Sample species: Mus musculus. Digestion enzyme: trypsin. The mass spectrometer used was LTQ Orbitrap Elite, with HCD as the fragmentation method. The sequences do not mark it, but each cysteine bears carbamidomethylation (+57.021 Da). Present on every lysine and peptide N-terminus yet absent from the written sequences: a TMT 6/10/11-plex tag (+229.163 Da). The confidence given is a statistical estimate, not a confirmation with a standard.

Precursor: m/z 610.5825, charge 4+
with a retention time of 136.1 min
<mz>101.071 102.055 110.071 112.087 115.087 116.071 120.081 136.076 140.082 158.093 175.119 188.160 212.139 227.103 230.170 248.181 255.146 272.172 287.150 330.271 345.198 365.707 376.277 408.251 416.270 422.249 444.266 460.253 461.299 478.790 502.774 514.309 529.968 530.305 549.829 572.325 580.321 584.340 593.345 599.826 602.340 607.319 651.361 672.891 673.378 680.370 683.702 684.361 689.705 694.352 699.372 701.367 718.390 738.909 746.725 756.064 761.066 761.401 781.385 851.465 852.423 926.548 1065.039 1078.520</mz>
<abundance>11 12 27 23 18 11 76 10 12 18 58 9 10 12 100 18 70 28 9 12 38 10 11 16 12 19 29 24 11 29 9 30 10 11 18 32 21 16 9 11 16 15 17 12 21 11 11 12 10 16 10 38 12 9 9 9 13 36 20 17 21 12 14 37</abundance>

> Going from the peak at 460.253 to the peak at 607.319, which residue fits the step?
The gap equals 147.066 and corresponds to phenylalanine (F), which has a residue mass of 147.068.

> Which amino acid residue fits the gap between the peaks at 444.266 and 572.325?
Spacing 128.059 -> glutamine (Q), residue mass 128.059.

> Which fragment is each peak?
175.119 = y1 +R, 272.172 = y2 +P, 460.253 = y4 +ST, 607.319 = y5 +F, 694.352 = y6 +S, 781.385 = y7 +S, 852.423 = y8 +A, 1078.520 = y10 +PE, 718.390 = y11^2+ +K, 580.321 = y13^3+ +FR, 345.198 = b1 +D, 444.266 = b2 +V, 572.325 = b3 +Q, 701.367 = b4 +E, 502.774 = b6^2+ +FR, 529.968 = b9^3+ +KPE, 689.705 = b14^3+, 158.093 = y1-17, 255.146 = y2-17, 672.891 = b7-17^2+, 416.270 = a2, 673.378 = a4, 227.103 = internal PE, 101.071 = immonium Q, 102.055 = immonium E, 112.087 = immonium R-17, 120.081 = immonium F, 230.170 = intact tag, 530.305 = b9^3+ M+1

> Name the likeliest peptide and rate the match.
DVQEFRKPEASSFSTPR (very high)

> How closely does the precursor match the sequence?
theoretical_mz=610.5813; error=+2.0 ppm.

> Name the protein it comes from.
Ribosomal L1 domain-containing protein 1 (Rsl1d1, Q8BVY0), residues 415 to 431.

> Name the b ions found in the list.
b1, b2, b3, b4, b6, b9 and b14.